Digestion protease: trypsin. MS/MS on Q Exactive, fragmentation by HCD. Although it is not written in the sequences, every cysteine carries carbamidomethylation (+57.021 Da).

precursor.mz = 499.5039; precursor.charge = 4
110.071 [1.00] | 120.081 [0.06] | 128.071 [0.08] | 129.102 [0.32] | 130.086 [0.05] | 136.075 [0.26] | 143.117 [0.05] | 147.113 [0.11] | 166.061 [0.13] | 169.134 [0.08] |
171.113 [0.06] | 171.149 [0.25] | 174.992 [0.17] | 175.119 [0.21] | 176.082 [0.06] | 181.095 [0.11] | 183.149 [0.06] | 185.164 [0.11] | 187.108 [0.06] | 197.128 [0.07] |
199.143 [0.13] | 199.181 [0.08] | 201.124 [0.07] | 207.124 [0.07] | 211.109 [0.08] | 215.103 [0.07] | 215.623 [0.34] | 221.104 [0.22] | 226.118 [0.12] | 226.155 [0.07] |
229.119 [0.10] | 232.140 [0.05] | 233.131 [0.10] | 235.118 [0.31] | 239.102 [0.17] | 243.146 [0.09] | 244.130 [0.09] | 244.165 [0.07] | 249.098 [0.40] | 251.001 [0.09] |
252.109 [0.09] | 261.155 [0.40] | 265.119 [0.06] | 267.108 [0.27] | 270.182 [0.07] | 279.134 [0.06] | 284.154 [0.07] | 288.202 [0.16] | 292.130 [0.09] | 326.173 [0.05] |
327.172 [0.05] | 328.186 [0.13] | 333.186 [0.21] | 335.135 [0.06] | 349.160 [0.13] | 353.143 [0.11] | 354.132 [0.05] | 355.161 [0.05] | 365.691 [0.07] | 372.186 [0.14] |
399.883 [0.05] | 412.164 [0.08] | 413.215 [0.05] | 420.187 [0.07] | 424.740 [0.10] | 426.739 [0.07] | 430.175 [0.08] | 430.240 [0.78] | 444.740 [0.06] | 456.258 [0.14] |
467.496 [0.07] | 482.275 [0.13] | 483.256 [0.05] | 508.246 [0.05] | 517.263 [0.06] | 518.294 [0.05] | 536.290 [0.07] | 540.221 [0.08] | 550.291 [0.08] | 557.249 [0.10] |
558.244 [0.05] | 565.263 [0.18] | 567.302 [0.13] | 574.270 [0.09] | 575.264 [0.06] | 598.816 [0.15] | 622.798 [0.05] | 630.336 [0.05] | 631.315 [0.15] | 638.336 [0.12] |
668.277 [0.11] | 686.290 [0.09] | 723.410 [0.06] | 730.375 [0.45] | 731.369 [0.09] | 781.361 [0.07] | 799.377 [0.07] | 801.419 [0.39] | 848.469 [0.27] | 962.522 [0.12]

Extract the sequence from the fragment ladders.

Given a precursor m/z of 499.5039 and a charge of 4+, the neutral mass equals 1993.986 Da.

Take water plus a proton (19.018) as the start and read the y series from the C-terminus:
y1 175.119: +156.101 = R
y2 232.140: +57.021 = G
y3 333.186: +101.046 = T
y4 430.240: +97.054 = P
y5 567.302: +137.062 = H
y6 638.336: +71.034 = A
y8 848.469: +210.133 = possibly L/I + P (order not shown)
y9 962.522: +114.053 = N
What is left from the last y ion to MH+: 1032.47 = a gap, not read here

Stepping through the b ions from the N-terminus, beginning from a proton (1.007):
b2 267.108: +266.101 = possibly E + H (order not shown)
b3 430.175: +163.067 = Y
b5 686.290: +256.115 = a gap consistent with Q + Q
b6 799.377: +113.087 = L/I

The complement of y 962.522 lies 234.10 from b 799.377: possibly A + Y, or F + S, or H + P (order not shown)

These steps get as far as <266.101>Y<256.115>L<234.10>N<210.133>AHPTGR, leaving the gaps open. Mass does not tell L from I, so L stands for either.

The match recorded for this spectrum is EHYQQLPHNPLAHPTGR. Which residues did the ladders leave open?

Gap 266.101 -> EH (266.102)
Gap 256.115 -> QQ (256.117)
Gap 234.10 -> PH (234.112)
Gap 210.133 -> PL (210.137)
Whole peptide: calculated 1993.987 Da, measured 1993.986.

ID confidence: very high
Matched peaks:
110.071 immonium H
430.240 y4+
249.098 b2-H2O+
215.623 y4++
235.118 int(PH)
848.469 y8+
267.108 b2+
136.075 immonium Y
175.119 y1+
333.186 y3+
565.263 b9-H2O++
598.816 y11++
567.302 y5+
349.160 int(PHN)
638.336 y6+
962.522 y9+
668.277 b5-H2O+
557.249 int(HYQQ)
424.740 y8++
252.109 int(HN)
686.290 b5+
292.130 int(YQ)
574.270 b9++
550.291 y10++
412.164 b3-H2O+
540.221 b4-H2O+
430.175 b3+
420.187 int(YQQ)
799.377 b6+
207.124 int(PH-CO)
781.361 b6-H2O+
284.154 y5++
335.135 b5-NH3++
622.798 b10++
413.215 y4-NH3+
232.140 y2+
508.246 b8-H2O++
630.336 int(PHNPLA)